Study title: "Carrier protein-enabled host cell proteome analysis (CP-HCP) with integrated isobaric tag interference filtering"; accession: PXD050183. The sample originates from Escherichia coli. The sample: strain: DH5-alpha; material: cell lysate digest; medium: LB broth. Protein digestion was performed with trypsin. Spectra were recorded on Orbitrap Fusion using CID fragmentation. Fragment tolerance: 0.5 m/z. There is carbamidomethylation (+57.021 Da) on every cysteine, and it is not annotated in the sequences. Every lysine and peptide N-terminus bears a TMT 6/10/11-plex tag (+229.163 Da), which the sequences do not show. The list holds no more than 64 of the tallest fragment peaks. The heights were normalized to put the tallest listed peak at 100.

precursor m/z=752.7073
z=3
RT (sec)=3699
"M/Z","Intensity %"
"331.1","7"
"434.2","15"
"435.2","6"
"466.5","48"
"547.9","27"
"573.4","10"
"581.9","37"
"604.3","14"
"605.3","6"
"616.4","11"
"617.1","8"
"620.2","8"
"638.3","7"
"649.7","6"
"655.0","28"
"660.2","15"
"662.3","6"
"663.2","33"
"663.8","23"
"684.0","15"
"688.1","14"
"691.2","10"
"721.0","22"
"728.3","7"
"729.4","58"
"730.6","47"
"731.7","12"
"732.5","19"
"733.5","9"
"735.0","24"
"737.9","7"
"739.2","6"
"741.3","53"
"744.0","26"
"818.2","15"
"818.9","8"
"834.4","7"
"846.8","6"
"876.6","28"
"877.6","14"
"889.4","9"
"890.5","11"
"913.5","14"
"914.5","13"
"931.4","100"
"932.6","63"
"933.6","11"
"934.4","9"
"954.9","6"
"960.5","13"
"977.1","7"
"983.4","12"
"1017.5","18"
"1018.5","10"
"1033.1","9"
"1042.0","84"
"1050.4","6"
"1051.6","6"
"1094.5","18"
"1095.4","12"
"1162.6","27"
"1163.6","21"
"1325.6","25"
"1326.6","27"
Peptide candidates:
1. DSLAIFGNDYPTEDGTGVR: 0.99
Chemical formula: C95[13C]4H151N24[15N]O35
Theoretical neutral mass: 2255.0909 Da
Precursor error: +4.1 ppm
Matched intensity: 52%
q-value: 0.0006
Source protein: UDP-glucose 4-epimerase (galE, P09147)
Residues: 213-231
Protein's organism: Escherichia coli
Neutral mass: 2255.100 Da
Residues the ladder does not order: D1-A4, N8-D9, T12-E13, D14-T16, G17-V18
Matched peaks:
331.1 y3+
466.5 y9++
547.9 y10++
581.9 b9++
604.3 y6+
616.4 b4+
662.3 y12++
663.2 b10++
691.2 y13++
729.4 b5+
834.4 y8+
876.6 b6+
877.6 b6+ isotope
931.4 y9+
932.6 y9+ isotope
1042.0 b18++
1094.5 y10+
1095.4 y10+ isotope
1162.6 b9+
1163.6 b9+ isotope
1325.6 b10+